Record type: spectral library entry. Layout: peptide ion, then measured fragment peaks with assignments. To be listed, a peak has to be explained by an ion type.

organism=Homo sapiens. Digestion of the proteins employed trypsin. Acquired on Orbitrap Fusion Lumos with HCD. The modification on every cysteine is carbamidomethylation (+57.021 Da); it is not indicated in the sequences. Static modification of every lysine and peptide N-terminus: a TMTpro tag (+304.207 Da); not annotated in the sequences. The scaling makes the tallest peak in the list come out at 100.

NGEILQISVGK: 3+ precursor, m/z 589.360
-----
(214.155 3.7) (internal-LQ-CO)
(242.150 13.0) (internal-LQ)
(305.214 4.2) (cleaved tag)
(419.257 3.9) (b1)
(451.320 14.4) (y1)
(476.279 5.0) (b2)
(508.341 81.6) (y2)
(577.326 3.6) (a3)
(605.321 70.3) (b3)
(607.410 21.8) (y3)
(690.410 8.5) (a4)
(694.441 40.2) (y4)
(700.396 2.4) (b4-H2O)
(718.405 100.0) (b4)
(803.495 2.8) (a5)
(807.525 9.7) (y5)
(831.489 38.4) (b5)
(931.553 3.0) (a6)
(959.547 21.9) (b6)
(1141.654 2.7) (b8-H2O)
(1142.655 2.8) (b8-H2O M+1)
-----
Probability: 0.99